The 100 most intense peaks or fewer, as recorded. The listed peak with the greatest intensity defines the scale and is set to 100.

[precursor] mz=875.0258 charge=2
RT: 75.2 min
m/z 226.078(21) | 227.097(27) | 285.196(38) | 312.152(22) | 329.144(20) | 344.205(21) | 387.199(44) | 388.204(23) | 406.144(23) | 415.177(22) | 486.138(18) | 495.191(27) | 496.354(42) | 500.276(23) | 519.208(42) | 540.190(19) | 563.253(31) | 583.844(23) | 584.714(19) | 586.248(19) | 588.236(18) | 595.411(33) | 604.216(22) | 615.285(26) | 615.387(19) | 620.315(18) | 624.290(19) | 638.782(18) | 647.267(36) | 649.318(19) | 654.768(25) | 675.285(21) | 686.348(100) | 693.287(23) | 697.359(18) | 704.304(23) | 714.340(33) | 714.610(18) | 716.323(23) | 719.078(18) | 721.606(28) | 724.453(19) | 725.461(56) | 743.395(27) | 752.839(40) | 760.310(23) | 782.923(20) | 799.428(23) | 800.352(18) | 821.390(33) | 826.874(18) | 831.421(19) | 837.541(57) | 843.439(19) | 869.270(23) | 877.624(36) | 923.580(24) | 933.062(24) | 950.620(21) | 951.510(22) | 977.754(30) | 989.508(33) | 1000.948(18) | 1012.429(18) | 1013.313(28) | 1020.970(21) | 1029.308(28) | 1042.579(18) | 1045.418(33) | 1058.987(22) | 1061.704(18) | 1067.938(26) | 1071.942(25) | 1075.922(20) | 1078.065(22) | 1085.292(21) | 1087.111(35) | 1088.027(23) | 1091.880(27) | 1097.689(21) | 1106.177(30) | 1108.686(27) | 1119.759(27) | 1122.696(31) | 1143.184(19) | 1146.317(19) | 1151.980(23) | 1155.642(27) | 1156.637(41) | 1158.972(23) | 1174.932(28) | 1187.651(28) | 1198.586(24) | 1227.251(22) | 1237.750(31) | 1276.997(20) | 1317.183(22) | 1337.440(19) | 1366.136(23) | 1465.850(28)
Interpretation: [Carbamidomethyl]-LLIVVELLLGEIPDR
Confidence in the match: about even
Next best: none found
Measured neutral mass: 1748.037 Da
Identified fragments:
y(3)+	387.199
y(4)+	500.276
y(6)+	686.348
y(7)+	799.428
y(13)+	1465.850
b(4)+	496.354
b(5)+	595.411
b(6)+	724.453
b(7)+	837.541
b(8)+	950.620
y(3)+ iso1	388.204

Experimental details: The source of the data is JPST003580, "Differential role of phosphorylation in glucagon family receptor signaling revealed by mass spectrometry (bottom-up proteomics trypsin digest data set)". Species of origin: Homo sapiens. Conditions of this sample: strain: FreeStyle 293-F; material: cells; treatment: vehicle (DMSO); time: 10 min. The peptides come from proteins digested with trypsin.